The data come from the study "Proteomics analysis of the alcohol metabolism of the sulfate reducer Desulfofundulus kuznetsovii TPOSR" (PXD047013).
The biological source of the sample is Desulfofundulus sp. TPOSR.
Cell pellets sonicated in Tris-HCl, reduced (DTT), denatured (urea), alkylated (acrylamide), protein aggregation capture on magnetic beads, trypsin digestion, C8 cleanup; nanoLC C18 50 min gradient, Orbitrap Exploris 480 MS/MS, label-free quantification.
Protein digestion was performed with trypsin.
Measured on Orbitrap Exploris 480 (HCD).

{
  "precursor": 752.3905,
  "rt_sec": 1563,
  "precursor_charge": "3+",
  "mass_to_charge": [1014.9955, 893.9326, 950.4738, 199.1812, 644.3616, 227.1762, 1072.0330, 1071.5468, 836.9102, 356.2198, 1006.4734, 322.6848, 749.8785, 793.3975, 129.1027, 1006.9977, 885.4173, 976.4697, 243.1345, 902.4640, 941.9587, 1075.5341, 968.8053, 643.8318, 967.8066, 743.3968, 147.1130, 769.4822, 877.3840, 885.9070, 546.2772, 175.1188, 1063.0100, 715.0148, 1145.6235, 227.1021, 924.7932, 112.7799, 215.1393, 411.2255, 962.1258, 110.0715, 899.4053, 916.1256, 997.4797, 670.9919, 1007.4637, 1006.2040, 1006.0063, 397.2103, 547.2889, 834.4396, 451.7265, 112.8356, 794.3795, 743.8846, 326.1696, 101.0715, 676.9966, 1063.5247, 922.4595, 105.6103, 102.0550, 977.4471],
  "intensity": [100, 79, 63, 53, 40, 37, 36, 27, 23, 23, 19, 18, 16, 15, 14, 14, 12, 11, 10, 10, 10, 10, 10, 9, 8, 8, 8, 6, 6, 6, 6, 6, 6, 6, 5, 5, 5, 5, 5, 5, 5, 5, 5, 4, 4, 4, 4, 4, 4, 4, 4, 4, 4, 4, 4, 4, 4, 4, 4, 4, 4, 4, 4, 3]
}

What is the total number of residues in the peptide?
Its length is 19 residues.

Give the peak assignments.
{"Imm-E": 102.0550, "Imm-H": 110.0715, "y1": 175.1188, "a2": 199.1812, "int LE-CO": 215.1393, "b2": 227.1762, "int LE": 243.1345, "b3": 356.2198, "y7^2+": 451.7265, "y4": 546.2772, "y10^2+": 643.8318, "y17^3+": 676.9966, "y12^2+": 749.8785, "y13^2+": 793.3975, "y14^2+": 836.9102, "y7-NH3": 885.4173, "y15^2+": 893.9326, "y7": 902.4640, "y16-NH3^2+": 941.9587, "y16^2+": 950.4738, "y17-H2O^2+": 1006.0063, "y17-NH3^2+": 1006.4734, "y17^2+": 1014.9955, "y18-NH3^2+": 1063.0100, "y18^2+": 1071.5468}

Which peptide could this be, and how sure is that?
ILEINSSPDRLDLNEHYAR
Probability correct: 99%